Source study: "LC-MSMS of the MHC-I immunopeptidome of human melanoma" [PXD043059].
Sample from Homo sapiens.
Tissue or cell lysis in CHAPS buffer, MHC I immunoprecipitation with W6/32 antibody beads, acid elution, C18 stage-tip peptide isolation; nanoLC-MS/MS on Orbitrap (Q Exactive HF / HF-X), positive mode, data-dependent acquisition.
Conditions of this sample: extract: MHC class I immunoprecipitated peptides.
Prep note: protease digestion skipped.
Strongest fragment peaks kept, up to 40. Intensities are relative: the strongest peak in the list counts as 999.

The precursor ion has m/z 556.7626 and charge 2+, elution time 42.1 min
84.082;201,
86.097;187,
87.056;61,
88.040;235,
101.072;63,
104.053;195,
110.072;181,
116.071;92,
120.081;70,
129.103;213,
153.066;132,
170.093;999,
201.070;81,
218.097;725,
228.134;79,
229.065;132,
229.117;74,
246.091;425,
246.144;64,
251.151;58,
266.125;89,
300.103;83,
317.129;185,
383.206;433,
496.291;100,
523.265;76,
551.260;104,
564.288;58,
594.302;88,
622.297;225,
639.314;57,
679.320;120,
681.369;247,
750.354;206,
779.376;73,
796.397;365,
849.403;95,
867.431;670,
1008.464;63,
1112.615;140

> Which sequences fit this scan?
#1 NMADGQLHQV: 0.99

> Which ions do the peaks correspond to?
86.097 Imm-L/I
87.056 a1
88.040 Imm-D
101.072 Imm-Q
104.053 Imm-M
110.072 Imm-H
218.097 a2
228.134 y2-H2O
229.065 b2-NH3
229.117 y2-NH3
246.091 b2
246.144 y2
251.151 internal LH
266.125 internal HQ
300.103 b3-NH3
317.129 b3
383.206 y3
496.291 y4
681.369 y6
779.376 y7-NH3
796.397 y7
867.431 y8

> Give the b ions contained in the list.
b2 and b3.

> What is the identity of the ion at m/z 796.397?
m/z 796.397 is identified as y7, representing the last 7 residues (DGQLHQV), charge 1+.